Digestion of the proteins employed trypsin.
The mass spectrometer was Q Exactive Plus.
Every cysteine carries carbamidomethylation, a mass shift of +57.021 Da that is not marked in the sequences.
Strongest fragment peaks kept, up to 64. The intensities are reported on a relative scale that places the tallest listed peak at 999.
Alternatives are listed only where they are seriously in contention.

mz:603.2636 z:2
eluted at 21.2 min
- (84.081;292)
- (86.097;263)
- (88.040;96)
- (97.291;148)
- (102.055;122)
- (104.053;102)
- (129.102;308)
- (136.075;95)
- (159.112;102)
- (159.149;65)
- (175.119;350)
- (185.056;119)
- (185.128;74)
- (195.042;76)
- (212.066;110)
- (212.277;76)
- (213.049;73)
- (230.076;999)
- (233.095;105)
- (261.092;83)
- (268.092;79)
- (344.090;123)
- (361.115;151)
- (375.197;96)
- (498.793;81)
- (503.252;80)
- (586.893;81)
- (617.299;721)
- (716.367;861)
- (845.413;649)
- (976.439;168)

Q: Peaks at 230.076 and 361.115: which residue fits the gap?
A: Gap 131.039: methionine (M), residue mass 131.040.

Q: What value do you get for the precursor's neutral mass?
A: Subtract 1.00728 from the m/z and multiply the result by 2: 1204.513 Da.

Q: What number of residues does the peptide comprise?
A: Residues: 10.

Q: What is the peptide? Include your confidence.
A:
#1 DNMEVNQAER (99%)

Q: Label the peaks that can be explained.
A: 175.119: y1 +R, 375.197: y3 +AE, 503.252: y4 +Q, 617.299: y5 +N, 716.367: y6 +V, 845.413: y7 +E, 976.439: y8 +M, 230.076: b2 +DN, 361.115: b3 +M, 212.066: b2-H2O, 213.049: b2-NH3, 344.090: b3-NH3, 88.040: a1, 102.055: imm(E), 104.053: imm(M)

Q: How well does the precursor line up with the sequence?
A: The m/z should be 603.2644 in theory, so the error is -1.3 ppm.

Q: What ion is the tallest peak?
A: m/z 230.076 is due to b2, that is, the first 2 residues (DN), charge 1+.

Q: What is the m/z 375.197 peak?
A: At m/z 375.197: y3, corresponding to the last 3 residues (AER), charge 1+.

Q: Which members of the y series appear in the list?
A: y1, y3, y4, y5, y6, y7 and y8.